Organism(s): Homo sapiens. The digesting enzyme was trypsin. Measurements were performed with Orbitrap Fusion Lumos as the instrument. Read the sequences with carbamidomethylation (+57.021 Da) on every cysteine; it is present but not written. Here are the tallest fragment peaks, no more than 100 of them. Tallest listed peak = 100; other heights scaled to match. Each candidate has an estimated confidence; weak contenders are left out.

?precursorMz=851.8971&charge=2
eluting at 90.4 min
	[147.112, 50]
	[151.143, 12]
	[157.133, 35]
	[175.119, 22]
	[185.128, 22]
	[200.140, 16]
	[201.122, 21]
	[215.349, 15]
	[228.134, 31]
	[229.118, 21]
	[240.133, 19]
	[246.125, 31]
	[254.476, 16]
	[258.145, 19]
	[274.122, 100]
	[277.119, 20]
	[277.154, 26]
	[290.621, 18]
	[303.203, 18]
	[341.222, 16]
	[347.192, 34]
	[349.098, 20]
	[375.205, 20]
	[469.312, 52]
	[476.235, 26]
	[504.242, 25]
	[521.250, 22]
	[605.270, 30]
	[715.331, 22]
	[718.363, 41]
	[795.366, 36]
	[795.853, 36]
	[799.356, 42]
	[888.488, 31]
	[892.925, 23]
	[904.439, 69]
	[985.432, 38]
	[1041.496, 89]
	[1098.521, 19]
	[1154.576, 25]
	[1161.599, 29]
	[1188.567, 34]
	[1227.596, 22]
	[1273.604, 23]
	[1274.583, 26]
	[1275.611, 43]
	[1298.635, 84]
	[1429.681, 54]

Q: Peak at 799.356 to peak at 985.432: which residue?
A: Gap of 186.076 observed, consistent with residue mass 186.079 for tryptophan (W).

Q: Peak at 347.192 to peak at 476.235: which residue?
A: The interval measures 129.043 and matches glutamate (E), residue mass 129.043.

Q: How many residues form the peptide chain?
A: Length: 14 residues.

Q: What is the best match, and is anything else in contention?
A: LCMGSLHWLEEAEK
ID confidence: very strong, 99%
Also possible: n/a

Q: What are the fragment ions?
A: 147.112 = y1 | 201.122 = int(SL) | 246.125 = a2 | 258.145 = y2-H2O | 274.122 = b2 | 347.192 = y3 | 349.098 = int(CMG) | 476.235 = y4 | 521.250 = y8++ | 605.270 = y5 | 718.363 = y6 | 795.366 = y13++ | 799.356 = b7 | 904.439 = y7 | 985.432 = b8 | 1041.496 = y8 | 1098.521 = b9 | 1154.576 = y9 | 1298.635 = y11 | 1429.681 = y12

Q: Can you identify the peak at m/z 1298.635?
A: At m/z 1298.635 the ion is y11, which denotes the last 11 residues (GSLHWLEEAEK), charge 1+.

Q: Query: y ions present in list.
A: y1, y3, y4, y5, y6, y7, y8, y9, y11, y12 and y13.

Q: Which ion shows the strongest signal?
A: Ion b2 is the peak at m/z 274.122: the first 2 residues (LC), charge 1+.

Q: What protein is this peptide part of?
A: Tetratricopeptide repeat protein 7B (TTC7B, Q86TV6), residues 440 to 453.